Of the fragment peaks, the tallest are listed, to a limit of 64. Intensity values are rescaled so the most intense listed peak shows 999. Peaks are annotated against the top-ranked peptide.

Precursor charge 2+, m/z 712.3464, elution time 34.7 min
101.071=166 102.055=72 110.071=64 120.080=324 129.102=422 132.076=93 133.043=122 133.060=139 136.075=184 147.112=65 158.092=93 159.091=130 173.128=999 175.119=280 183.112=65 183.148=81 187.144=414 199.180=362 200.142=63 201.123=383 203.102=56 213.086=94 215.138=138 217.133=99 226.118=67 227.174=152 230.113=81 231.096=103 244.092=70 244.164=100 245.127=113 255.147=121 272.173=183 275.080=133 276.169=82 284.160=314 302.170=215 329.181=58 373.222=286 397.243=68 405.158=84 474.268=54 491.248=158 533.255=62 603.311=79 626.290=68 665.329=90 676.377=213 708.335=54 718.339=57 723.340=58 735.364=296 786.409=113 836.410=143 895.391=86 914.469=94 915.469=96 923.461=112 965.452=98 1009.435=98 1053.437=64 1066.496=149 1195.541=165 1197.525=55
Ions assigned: y1 +N (133.06), y4 +KTE (491.25), y6 +PF (735.36), y7 +C[+57.0215] (895.39), y8 +N (1009.44), b2 +TV (201.12), b3 +T (302.17), y2-H2O (244.09), y6-NH3 (718.34), b2-H2O (183.11), b3-H2O (284.16), b4-H2O (397.24), a2 (173.13), internal TIN (329.18), internal PFK (373.22), internal C[+57.0215]PF (405.16), internal PFKT (474.27), internal C[+57.0215]PFK (533.26), internal PFKTE (603.31), imm. E (102.06), imm. F (120.08), imm. C(cam) (133.04)
Candidates:
* TVTINC[+57.0215]PFKTEN 99%
Modifications: carbamidomethylation on C6
Molecular formula: C61H98N16O21S
Calculated mass: 1422.6813 Da
Share of listed intensity explained: 43%
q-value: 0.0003
From protein: Polymeric immunoglobulin receptor (PIGR, P01833)
Position in protein: 147-158
Neutral mass: 1422.678 Da
Termini: one end was not made by the enzyme

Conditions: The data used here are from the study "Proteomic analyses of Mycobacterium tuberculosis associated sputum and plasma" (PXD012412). The study covers Mycobacterium tuberculosis and Homo sapiens. Sample details: extract: FASP tryptic digest. Proteins were subjected to digestion with trypsin. Acquisition: HCD on Q Exactive.